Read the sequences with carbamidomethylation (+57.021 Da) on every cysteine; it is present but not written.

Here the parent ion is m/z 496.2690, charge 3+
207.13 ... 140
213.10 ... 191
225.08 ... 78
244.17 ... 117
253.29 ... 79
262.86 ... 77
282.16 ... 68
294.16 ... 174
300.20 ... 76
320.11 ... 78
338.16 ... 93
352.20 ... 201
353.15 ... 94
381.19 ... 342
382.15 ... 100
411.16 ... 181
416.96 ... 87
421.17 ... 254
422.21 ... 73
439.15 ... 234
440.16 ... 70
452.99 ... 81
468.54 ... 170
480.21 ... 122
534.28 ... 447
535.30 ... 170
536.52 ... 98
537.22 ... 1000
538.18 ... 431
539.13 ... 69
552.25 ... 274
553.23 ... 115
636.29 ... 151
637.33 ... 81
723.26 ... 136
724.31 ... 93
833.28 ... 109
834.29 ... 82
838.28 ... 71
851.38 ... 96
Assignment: TIHSIPDSVGVSFK (99%)
Mods: none
Backbone bonds with an ion: 10 of 13
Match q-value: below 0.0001
Species: Bacillus subtilis
Neutral mass: 1485.785 Da
Explained peaks: 294.16 (y2); 381.19 (y3); 480.21 (y4); 537.22 (y5); 636.29 (y6); 723.26 (y7); 838.28 (y8); 468.54 (y9(2+)); 352.20 (b3); 439.15 (b4); 552.25 (b5); 851.38 (b8); 421.17 (b4-H2O); 534.28 (b5-H2O); 382.15 (y3+i); 422.21 (b4-H2O+i); 440.16 (b4+i); 535.30 (b5-H2O+i); 538.18 (y5+i); 553.23 (b5+i); 637.33 (y6+i)

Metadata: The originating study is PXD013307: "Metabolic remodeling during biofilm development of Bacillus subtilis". Taxon: Bacillus subtilis subsp. subtilis NCIB 3610 = ATCC 6051 = DSM 10. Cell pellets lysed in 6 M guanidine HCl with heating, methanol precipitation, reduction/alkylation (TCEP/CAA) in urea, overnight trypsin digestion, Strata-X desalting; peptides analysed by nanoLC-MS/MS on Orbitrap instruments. Recorded for this sample: strain: NCIB 3610; material: pellicle biofilm cells; time: 32 h. The protease here was trypsin. Precursors were fragmented using HCD. The fragment scans are low resolution (about ±0.5 m/z).